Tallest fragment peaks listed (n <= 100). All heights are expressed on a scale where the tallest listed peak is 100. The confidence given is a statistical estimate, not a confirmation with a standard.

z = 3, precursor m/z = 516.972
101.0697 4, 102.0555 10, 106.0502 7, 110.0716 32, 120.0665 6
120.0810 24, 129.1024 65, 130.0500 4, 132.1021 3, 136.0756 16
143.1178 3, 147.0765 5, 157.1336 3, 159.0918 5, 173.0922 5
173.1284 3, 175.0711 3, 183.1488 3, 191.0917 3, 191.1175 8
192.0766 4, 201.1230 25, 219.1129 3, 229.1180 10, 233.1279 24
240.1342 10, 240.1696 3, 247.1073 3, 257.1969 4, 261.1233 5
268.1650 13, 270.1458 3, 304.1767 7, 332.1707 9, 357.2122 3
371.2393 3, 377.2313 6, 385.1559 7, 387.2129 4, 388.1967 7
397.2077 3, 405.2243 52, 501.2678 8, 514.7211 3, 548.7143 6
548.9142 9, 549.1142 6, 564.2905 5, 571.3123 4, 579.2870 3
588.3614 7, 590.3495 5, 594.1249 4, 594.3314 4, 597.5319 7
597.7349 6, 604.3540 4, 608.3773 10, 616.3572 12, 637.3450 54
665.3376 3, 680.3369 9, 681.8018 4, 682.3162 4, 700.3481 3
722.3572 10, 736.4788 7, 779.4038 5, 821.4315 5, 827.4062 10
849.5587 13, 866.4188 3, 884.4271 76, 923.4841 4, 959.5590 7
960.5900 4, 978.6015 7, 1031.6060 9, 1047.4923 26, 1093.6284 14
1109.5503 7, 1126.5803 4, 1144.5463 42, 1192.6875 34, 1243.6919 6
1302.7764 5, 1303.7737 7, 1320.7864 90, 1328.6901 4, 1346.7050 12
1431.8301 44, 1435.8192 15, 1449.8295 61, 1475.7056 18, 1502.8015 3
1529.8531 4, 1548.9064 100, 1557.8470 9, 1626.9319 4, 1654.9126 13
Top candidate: VEKVDELKKKYGI (prob. 99%)
Modifications: none | Matched intensity: 37% | Backbone bonds with an ion: 9 of 12 | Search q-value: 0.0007 | Neutral mass: 1547.894 Da | Residues the ladder does not order: K9-G12
Peak annotations:
m/z 102.0555: imm(E)
m/z 132.1021: y1
m/z 136.0756: imm(Y)
m/z 201.1230: a2
m/z 229.1180: b2
m/z 357.2122: b3
m/z 571.3123: b5
m/z 590.3495: b10-18(2+)
m/z 608.3773: y5
m/z 700.3481: b6
m/z 736.4788: y6
m/z 849.5587: y7
m/z 960.5900: y8-18
m/z 978.6015: y8
m/z 1093.6284: y9
m/z 1192.6875: y10
m/z 1302.7764: y11-18
m/z 1303.7737: y11-17
m/z 1320.7864: y11
m/z 1431.8301: y12-18
m/z 1449.8295: y12
m/z 1548.9064: precursor

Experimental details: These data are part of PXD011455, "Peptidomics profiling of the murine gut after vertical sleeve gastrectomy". Taxon: Mus musculus. Sample conditions: extract: 80% acetonitrile supernatant, HLB solid phase extraction, reduced and alkylated peptides. The peptides under study were measured in the absence of a protease digestion step. The spectra were recorded on Q Exactive.